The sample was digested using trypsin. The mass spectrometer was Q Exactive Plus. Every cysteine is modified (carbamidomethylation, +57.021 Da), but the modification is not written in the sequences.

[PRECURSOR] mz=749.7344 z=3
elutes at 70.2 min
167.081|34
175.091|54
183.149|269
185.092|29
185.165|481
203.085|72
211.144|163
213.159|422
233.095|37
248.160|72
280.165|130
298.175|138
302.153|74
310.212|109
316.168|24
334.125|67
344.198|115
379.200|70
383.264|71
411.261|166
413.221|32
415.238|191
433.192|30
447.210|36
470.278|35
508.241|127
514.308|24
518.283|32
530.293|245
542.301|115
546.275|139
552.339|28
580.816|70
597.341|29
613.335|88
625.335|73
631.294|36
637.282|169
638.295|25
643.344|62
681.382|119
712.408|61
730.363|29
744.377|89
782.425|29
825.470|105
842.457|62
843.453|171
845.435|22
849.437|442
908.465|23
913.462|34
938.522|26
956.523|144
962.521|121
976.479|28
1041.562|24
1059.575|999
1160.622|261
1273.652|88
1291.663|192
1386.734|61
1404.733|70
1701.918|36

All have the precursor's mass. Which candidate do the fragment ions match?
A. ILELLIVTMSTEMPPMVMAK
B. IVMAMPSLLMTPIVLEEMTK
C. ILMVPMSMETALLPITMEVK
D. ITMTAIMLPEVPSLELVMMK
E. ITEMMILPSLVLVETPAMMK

IVMAMPSLLMTPIVLEEMTK, labeled B.

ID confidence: 0.99
Peak annotations:
mz,ion
167.08,internal PS-18
175.09,internal MA-28
183.15,internal PI-28
185.09,internal PS
185.17,a2
203.09,internal MA
211.14,internal PI
213.16,b2
233.10,internal MT
248.16,y2
280.17,internal PSL-18
298.18,internal PSL
302.15,internal VMA
310.21,internal PIV
334.13,internal MAM
344.20,b3
379.20,y3
411.26,internal PSLL
415.24,b4
433.19,internal VMAM
508.24,y4
518.28,a5
530.29,y9^2
542.30,internal PSLLM
546.28,b5
552.34,internal PIVLE
580.82,y10^2
637.28,y5
643.34,internal PSLLMT
681.38,internal PIVLEE
730.36,b7
842.46,y15-18^2
843.45,b8
849.44,y7
908.47,y16-17^2
938.52,b9-18
956.52,b9
962.52,y8
1041.56,y9-18
1059.58,y9
1160.62,y10
1273.65,y11-18
1291.66,y11
1386.73,y12-18
1404.73,y12
1701.92,y15